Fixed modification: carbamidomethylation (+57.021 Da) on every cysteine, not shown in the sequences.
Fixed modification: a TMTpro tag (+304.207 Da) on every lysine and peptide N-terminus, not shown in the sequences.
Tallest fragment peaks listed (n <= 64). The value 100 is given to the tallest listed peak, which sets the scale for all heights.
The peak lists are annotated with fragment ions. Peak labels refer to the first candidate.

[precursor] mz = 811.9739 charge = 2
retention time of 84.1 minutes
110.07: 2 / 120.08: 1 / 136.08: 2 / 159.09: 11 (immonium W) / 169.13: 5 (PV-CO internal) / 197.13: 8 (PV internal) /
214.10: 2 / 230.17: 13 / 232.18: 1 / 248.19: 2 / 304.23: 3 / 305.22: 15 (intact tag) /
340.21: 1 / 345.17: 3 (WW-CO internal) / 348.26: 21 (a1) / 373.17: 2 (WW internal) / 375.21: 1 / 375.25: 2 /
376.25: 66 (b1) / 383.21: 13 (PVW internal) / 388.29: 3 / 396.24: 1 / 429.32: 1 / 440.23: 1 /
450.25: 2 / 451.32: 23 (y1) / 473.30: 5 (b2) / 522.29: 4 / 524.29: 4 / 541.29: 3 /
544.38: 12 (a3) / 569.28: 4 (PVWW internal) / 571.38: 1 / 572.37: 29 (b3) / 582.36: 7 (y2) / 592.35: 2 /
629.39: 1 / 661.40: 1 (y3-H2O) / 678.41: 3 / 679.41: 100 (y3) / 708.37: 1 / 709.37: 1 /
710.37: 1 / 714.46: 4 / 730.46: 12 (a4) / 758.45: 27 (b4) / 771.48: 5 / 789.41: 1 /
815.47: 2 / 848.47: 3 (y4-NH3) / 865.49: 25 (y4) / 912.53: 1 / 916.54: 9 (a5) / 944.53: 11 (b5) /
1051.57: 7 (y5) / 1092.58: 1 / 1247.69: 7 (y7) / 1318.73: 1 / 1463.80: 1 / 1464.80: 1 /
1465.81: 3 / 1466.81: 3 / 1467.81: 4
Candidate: APVWWPMK 99%
PTMs: only the fixed ones
Monoisotopic mass: 1621.9300 Da
Explained intensity: 83%
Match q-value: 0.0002
Neutral mass: 1621.933 Da
Residues the ladder does not order: none

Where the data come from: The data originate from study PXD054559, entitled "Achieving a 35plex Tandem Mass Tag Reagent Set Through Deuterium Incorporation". Sample species: Homo sapiens. Sample details: material: cells. Proteins were cut into peptides with trypsin. Note that fragmentation was by HCD.